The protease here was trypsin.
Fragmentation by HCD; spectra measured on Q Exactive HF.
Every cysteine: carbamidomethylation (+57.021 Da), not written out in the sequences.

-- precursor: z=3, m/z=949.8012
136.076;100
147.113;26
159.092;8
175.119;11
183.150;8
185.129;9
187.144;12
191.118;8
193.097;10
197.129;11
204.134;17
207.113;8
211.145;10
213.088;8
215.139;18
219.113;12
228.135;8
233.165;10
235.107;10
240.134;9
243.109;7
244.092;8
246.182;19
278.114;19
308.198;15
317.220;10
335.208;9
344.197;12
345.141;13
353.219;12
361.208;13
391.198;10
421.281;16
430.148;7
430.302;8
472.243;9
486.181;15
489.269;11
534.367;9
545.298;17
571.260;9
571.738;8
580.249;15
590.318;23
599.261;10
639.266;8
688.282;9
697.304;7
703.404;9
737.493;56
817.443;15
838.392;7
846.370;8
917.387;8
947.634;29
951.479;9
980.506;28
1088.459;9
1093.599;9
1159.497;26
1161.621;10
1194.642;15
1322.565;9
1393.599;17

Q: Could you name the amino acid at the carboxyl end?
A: Lysine, symbol K.

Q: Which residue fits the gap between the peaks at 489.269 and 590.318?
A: Here the gap is 101.049, a match for threonine (T) with its residue mass of 101.048.

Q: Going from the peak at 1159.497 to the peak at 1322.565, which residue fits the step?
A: A residue mass of 163.063, that of tyrosine (Y), matches the observed gap of 163.068.

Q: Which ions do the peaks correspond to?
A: 147.113 -> y(1) +K, 246.182 -> y(2) +V, 361.208 -> y(3) +D, 489.269 -> y(4) +Q, 590.318 -> y(5) +T, 703.404 -> y(6) +L, 817.443 -> y(7) +N, 980.506 -> y(8) +Y, 1093.599 -> y(9) +L, 1194.642 -> y(10) +T, 278.114 -> b(3) +GYG, 391.198 -> b(4) +L, 688.282 -> b(6) +CH, 846.370 -> b(8) +GT, 917.387 -> b(9) +A, 1088.459 -> b(11) +GN, 1159.497 -> b(12) +A, 580.249 -> b(12)^2, 1322.565 -> b(13) +Y, 1393.599 -> b(14) +A, 697.304 -> b(14)^2, 472.243 -> y(4)-NH3, 571.738 -> b(12)-NH3^2, 193.097 -> a(2), 187.144 -> internal LT-CO, 191.118 -> internal AF-CO, 197.129 -> internal LT-H2O, 207.113 -> internal AY-CO, 215.139 -> internal LT, 219.113 -> internal AF, 228.135 -> internal NL, 235.107 -> internal AY, 243.109 -> internal AGN, 244.092 -> internal QD, 345.141 -> internal TQD, 136.076 -> imm. Y

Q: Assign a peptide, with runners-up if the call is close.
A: GYGLCHGTAGNAYAFLTLYNLTQDVK, 0.99

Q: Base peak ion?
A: m/z 136.076 is imm. Y: the immonium ion of tyrosine.

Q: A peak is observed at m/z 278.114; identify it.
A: The peak at m/z 278.114 belongs to b(3), i.e. the first 3 residues (GYG), charge 1+.

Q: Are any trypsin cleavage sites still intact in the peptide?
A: Zero missed sites.

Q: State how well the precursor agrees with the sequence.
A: m/z calculated: 949.7972. Resulting error: +4.2 ppm.